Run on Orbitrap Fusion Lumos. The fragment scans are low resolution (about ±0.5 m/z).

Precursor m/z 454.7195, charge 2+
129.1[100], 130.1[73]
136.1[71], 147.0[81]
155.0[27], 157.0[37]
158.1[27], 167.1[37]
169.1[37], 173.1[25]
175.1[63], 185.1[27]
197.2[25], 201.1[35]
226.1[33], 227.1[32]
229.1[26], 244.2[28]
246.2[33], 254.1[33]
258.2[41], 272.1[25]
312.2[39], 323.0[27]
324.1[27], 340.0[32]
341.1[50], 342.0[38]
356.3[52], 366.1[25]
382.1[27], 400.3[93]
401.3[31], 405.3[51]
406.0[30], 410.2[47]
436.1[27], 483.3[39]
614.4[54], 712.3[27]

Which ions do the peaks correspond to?
147.0: y1 +K; 246.2: y2 +V; 400.3: y4 +PG; 712.3: y6 +MT[+79.9663]; 197.2: b2 +VP; 129.1: y1-H2O; 229.1: y2-NH3; 483.3: y5-H3PO4; 614.4: y6-H3PO4; 169.1: a2; 406.0: p-H3PO4(2+); 401.3: y4 isotope

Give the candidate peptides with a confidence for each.
VPMT[+79.9663]PGVK (prob. 99%)

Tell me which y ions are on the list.
y1, y2, y4 and y6.

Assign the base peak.
Identity of m/z 129.1: y1-H2O - the last residue (K), charge 1+ after loss of water.